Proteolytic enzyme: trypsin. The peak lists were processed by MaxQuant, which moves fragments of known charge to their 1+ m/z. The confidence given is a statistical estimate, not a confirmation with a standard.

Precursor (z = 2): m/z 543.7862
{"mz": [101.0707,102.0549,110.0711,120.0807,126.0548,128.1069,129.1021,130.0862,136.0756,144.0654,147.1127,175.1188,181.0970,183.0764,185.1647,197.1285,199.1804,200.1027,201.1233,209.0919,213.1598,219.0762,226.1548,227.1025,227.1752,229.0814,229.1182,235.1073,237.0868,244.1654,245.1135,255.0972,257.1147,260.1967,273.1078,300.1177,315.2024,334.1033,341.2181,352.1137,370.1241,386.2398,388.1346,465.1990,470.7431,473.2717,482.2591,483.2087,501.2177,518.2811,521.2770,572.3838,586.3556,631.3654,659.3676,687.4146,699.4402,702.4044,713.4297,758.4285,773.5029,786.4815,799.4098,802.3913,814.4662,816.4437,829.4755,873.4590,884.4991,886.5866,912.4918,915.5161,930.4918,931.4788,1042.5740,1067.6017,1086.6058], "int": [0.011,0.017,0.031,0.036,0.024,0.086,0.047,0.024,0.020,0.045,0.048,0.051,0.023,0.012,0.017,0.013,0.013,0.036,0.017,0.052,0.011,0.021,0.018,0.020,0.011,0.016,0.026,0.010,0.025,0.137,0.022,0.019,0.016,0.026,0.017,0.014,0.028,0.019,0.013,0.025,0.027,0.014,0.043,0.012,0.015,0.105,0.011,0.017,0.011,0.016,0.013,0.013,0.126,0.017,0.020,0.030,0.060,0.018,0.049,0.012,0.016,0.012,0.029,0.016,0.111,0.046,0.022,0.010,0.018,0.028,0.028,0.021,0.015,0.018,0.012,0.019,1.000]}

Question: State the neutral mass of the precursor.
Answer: Evaluating 2 × (m/z − 1.00728) gives 1085.558 Da.

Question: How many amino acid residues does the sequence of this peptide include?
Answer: Number of residues: 10.

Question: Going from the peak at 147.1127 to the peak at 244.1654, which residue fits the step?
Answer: They sit 97.0527 apart, and that matches proline (P) (residue mass 97.0528).

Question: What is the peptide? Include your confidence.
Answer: [Acetyl]-ETDLLSAAPK
Confidence: 85%
Other candidates: other 15%

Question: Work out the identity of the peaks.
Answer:
* 102.05 = immonium E
* 129.10 = y1-18
* 130.09 = y1-17
* 144.07 = a1
* 147.11 = y1
* 226.15 = y2-18
* 244.17 = y2
* 245.11 = a2
* 255.10 = b2-18
* 273.11 = b2
* 315.20 = y3
* 341.22 = y7-18(2+)
* 370.12 = b3-18
* 386.24 = y4
* 388.13 = b3
* 473.27 = y5
* 483.21 = b4-18
* 501.22 = b4
* 586.36 = y6
* 699.44 = y7
* 814.47 = y8
* 915.52 = y9

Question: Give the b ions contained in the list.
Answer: b2, b3 and b4.